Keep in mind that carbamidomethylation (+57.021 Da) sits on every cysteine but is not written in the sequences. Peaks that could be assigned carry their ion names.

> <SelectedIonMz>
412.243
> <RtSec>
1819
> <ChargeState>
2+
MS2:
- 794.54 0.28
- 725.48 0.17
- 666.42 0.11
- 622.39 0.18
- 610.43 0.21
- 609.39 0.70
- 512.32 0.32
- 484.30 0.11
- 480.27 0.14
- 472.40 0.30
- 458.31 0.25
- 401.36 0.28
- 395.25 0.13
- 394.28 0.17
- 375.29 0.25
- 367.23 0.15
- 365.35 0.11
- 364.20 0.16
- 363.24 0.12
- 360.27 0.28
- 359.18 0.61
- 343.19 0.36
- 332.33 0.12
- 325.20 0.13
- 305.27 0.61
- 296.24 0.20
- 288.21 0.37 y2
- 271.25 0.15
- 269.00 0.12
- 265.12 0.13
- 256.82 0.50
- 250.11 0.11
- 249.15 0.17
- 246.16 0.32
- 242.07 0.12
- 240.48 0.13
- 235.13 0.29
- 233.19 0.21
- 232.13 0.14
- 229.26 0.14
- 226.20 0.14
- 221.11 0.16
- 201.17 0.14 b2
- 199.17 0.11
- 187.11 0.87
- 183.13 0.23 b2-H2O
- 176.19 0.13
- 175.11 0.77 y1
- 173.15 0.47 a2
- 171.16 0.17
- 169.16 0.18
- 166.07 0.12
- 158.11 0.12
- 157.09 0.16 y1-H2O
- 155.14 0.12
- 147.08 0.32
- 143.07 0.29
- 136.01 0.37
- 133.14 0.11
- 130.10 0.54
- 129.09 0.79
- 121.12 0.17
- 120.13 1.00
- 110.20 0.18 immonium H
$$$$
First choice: EAVVHLR
Probability correct: 40%
Also possible: DLHGILR, probability 20%; something else, probability 40%
Another sequence also explains some of the peaks.

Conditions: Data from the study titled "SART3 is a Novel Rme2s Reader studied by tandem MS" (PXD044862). Derived from Homo sapiens. Sample details: strain: HEK293T; material: cells; extract: GFP-Trap immunoprecipitation. The proteins were cleaved with trypsin. Recorded with HCD fragmentation (instrument: Orbitrap Fusion). Expect fragment mass errors of up to 0.5 m/z.